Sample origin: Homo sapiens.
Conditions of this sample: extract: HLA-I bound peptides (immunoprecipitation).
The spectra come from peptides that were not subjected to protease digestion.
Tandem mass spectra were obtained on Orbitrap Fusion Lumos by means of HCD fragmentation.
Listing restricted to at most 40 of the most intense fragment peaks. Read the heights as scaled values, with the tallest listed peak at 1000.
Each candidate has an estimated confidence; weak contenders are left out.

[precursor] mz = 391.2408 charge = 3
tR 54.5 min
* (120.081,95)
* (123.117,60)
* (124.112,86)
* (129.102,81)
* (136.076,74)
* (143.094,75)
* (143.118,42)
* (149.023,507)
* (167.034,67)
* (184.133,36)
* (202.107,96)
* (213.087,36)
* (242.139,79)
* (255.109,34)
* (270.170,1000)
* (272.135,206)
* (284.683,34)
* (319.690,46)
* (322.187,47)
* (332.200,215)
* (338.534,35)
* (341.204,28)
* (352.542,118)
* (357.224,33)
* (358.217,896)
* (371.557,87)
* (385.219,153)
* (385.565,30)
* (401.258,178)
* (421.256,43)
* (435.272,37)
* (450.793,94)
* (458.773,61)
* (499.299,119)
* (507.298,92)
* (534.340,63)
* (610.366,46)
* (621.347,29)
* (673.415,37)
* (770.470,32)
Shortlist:
* RDLPRIFRV | 0.99
Formula: C53H90N18O12
Monoisotopic mass: 1170.6986 Da
Mass error: +1.7 ppm
Protein match: Serine/threonine-protein kinase MRCK gamma (CDC42BPG, Q6DT37)
Protein positions: 1022-1030
Residues whose order the peaks leave open: R1-D2, P4-R5, F7-V9
Fragment matches: 421.256 y3 | 534.340 y4 | 450.793 y7²⁺ | 272.135 b2 | 385.219 b3 | 319.690 b5²⁺ | 673.415 y5-NH3 | 770.470 y6-NH3 | 499.299 y8-H2O²⁺ | 255.109 b2-NH3 | 621.347 b5-NH3 | 357.224 a3 | 385.565 parent-NH3³⁺ | 120.081 imm(F)